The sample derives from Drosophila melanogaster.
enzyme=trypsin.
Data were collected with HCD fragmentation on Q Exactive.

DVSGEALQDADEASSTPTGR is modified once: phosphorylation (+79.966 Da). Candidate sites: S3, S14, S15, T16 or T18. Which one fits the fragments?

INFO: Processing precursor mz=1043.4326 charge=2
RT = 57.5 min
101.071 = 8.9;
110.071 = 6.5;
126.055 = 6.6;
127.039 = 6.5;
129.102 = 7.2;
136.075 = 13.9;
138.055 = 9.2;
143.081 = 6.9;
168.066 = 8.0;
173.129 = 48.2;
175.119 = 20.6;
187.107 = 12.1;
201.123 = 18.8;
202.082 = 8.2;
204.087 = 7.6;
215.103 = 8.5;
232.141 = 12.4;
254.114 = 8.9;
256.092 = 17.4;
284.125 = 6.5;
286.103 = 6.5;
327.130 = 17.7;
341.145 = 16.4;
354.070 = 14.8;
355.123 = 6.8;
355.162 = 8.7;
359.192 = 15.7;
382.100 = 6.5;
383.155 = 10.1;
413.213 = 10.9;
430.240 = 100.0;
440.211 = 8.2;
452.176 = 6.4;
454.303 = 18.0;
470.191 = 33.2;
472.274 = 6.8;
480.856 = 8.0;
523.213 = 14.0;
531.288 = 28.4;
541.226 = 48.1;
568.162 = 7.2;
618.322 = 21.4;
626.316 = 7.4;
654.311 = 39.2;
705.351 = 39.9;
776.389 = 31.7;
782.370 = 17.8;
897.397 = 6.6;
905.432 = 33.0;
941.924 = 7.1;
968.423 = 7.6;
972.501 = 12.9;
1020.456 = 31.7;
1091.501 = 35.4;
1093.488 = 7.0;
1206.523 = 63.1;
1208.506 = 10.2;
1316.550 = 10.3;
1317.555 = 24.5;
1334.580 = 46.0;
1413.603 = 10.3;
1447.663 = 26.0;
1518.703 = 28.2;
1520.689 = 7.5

The peptide is DVS(+79.97)GEALQDADEASSTPTGR, with the modification on S3. Modification at S3 explains y7 at 705.351, y12 at 1206.523 and y13 at 1334.580; modification at S14 does not. Supporting ion data: y7 at 705.351, y12 at 1206.523 and y13 at 1334.580. Fit: S3, not S15. The modification must be on S3, not on T16, to fit y7 at 705.351, y12 at 1206.523 and y13 at 1334.580.

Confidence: secure
Identified fragments:
y4: 430.240
y12: 1206.523
b6-H3PO4: 541.226
y13: 1334.580
y7: 705.351
b7-H3PO4: 654.311
y11: 1091.501
b5-H3PO4: 470.191
y9: 905.432
y8: 776.389
y10: 1020.456
y5: 531.288
y15: 1518.703
y14: 1447.663
y13-NH3: 1317.555
y6: 618.322
y1: 175.119
b8-H3PO4: 782.370
b4-H3PO4: 341.145
int. S(+79.97)GE: 354.070
y2: 232.141
a2: 187.107
y4-NH3: 413.213
imm(Q): 101.071
b2: 215.103
b10-H3PO4: 968.423
b5: 568.162
b9-H3PO4: 897.397
b3-H3PO4: 284.125
b3: 382.100